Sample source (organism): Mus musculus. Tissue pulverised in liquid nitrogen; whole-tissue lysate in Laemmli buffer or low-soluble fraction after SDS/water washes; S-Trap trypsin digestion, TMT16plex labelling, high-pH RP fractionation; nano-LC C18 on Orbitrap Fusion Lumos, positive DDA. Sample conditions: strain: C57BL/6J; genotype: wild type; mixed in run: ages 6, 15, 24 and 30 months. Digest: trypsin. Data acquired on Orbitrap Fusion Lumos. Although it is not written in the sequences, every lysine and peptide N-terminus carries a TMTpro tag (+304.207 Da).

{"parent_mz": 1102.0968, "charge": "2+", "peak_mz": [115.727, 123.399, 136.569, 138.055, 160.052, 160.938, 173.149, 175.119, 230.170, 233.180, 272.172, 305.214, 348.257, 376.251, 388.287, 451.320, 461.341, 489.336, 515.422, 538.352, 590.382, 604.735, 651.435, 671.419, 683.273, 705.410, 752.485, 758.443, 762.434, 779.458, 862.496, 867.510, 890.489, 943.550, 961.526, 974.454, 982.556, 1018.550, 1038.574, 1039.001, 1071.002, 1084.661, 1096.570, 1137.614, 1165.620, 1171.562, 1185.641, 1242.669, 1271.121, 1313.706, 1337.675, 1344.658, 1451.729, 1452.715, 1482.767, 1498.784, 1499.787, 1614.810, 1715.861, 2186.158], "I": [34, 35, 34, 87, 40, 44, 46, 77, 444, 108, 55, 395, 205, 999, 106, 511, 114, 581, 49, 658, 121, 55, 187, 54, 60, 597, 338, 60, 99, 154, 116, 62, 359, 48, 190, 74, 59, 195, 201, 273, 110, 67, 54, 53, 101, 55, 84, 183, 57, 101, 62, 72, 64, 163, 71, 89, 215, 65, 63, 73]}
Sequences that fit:
1. AITDGQAGFGNDTLSK | confident, 99%
Elemental formula: C83[13C]14H157N21[15N]4O32 | Mass error: +0.6 ppm | Share of listed intensity explained: 67% | Bonds covered: 14 of 15 | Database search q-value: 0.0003 | Protein match: YTH domain-containing family protein 3 (Ythdf3, Q8BYK6) | Residues: 165-180 | Order taken from the database: G10-N11
Peak annotations: tag ion at 305.214; a1 at 348.257; b1 at 376.251; y1 at 451.320; a2 at 461.341; b2 at 489.336; y2 at 538.352; b3 at 590.382; y3 at 651.435; b4 at 705.410; y4 at 752.485; b5 at 762.434; a6 at 862.496; y5 at 867.510; b6 at 890.489; b7 at 961.526; b8 at 1018.550; y7 at 1038.574; b9 at 1165.620; y8 at 1185.641; y9 at 1242.669; y10 at 1313.706; y12 at 1498.784